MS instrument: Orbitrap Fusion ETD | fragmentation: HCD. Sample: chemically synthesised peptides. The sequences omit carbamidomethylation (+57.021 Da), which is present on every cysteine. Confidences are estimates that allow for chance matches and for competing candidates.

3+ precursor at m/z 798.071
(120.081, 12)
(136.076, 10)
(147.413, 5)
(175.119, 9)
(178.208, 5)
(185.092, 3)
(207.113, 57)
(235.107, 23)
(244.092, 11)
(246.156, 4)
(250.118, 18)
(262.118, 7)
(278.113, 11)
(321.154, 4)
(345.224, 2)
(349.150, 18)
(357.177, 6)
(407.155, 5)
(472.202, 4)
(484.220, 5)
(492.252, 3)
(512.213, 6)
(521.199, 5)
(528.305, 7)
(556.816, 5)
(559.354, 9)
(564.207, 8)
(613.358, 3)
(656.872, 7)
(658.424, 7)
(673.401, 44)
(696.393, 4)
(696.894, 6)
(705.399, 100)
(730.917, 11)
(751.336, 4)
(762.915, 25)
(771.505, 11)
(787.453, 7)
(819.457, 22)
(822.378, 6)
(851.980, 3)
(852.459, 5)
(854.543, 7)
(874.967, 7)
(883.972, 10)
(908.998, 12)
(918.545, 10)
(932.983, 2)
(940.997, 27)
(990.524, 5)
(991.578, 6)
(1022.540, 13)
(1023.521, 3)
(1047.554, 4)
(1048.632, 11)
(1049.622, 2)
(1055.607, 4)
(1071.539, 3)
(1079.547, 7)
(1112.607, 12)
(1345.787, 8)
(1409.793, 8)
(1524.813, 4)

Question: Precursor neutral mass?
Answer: In daltons, 2391.191, from (m/z − 1.00728) × 3.

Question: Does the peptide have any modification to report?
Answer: Yes, it bears oxidation on M14.

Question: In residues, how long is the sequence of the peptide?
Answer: 21 amino acid residues.

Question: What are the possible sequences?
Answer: {"SFNYNEIDPSLGHM(ox)IVTLVAR": "confident"}

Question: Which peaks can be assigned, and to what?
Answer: y(1) = 175.12; y(2) = 246.16; y(3) = 345.22; y(5) = 559.35; y(6) = 658.42; y(7) = 771.51; y(8) = 918.55; y(9) = 1055.61; y(9)^2 = 528.31; y(10)^2 = 556.82; y(11)^2 = 613.36; y(12)^2 = 656.87; y(13) = 1409.79; y(13)^2 = 705.40; y(14) = 1524.81; y(14)^2 = 762.92; y(15)^2 = 819.46; y(16)^2 = 883.97; y(17)^2 = 941.00; y(18)^2 = 1022.54; y(19)^2 = 1079.55; b(2) = 235.11; b(3) = 349.15; b(4) = 512.21; y(8)-CH4SO = 854.54; y(10)-CH4SO = 1048.63; y(13)-CH4SO = 1345.79; y(13)-CH4SO^2 = 673.40; y(13)-H2O^2 = 696.39; y(13)-NH3^2 = 696.89; y(14)-CH4SO^2 = 730.92; y(15)-CH4SO^2 = 787.45; y(16)-CH4SO^2 = 851.98; y(16)-H2O^2 = 874.97; y(17)-CH4SO^2 = 909.00; y(18)-CH4SO^2 = 990.52; y(19)-CH4SO^2 = 1047.55; a(2) = 207.11; a(3) = 321.15; a(4) = 484.22; PS internal = 185.09; NE internal = 244.09; NY-CO internal = 250.12; FN internal = 262.12; NY internal = 278.11; NEI internal = 357.18; YNE internal = 407.16; NEID internal = 472.20; PSLGH internal = 492.25; NYNE internal = 521.20; imm(F) = 120.08; imm(Y) = 136.08; y(10)-CH4SO+i = 1049.62

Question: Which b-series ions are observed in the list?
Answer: b2, b3 and b4.

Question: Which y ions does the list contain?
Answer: y1, y2, y3, y5, y6, y7, y8, y9, y10, y11, y12, y13, y14, y15, y16, y17, y18 and y19.

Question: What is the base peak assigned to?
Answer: The ion observed at m/z 705.399 is y(13)^2. It represents the last 13 residues (PSLGHMIVTLVAR), charge 2+.

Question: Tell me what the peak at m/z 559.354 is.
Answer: Ion y(5) is the peak at m/z 559.354: the last 5 residues (TLVAR), charge 1+.